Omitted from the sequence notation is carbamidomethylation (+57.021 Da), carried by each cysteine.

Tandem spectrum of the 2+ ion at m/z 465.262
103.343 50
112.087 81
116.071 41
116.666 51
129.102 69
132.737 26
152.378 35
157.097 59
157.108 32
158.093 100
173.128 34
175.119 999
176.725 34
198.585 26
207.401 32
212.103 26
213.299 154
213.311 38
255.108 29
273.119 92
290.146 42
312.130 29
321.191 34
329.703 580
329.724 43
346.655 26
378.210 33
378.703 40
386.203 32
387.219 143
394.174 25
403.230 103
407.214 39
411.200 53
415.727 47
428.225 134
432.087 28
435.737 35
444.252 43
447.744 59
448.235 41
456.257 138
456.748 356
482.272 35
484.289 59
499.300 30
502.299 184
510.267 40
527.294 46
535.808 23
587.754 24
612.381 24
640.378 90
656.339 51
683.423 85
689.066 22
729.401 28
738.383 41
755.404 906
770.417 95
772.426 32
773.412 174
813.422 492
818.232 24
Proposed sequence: VGDRVIDR (0.99)
Molecular formula: C38H68N14O13
Calculated monoisotopic mass: 928.5090 Da
Species: Stylophora pistillata
Order not shown by the fragments: none
Fragment ions: y1 (175.12) | b7 (755.40) | y5^2+ (329.70) | y7-17 (813.42) | parent-17^2+ (456.75) | y4 (502.30) | y6^2+ (387.22) | parent-18^2+ (456.26) | b4 (428.23) | y3 (403.23) | y1-17 (158.09) | y2-17 (273.12) | b6 (640.38) | immonium R-17 (112.09) | a2 (129.10) | b2 (157.10) | y4-18 (484.29) | b4-17 (411.20) | y7^2+ (415.73) | b5 (527.29) | y2 (290.15) | b7-17 (738.38) | y6-17^2+ (378.70) | b5-17 (510.27) | y7-17^2+ (407.21) | y5-17^2+ (321.19) | b7^2+ (378.21) | y1-18 (157.11) | y3-17 (386.20) | a5 (499.30) | a6 (612.38)

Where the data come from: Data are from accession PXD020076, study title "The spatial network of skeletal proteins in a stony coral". The sample is from Stylophora pistillata. The peptides result from digestion with trypsin. Acquisition instrument: Q Exactive HF.